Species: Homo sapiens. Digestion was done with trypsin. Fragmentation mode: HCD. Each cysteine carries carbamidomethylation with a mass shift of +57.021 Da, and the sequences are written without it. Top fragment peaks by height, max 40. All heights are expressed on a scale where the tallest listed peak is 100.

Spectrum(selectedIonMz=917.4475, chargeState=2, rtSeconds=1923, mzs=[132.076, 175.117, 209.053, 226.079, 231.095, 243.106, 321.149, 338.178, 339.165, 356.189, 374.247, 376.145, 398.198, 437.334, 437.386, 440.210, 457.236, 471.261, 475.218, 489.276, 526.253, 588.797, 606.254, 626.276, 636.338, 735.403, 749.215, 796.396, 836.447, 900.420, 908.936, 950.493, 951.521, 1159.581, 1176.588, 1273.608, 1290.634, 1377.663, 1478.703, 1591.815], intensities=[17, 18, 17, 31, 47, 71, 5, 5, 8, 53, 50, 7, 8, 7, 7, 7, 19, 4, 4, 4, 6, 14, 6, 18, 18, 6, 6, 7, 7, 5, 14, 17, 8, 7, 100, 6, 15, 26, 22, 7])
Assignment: unknown
Measured neutral mass: 1832.880 Da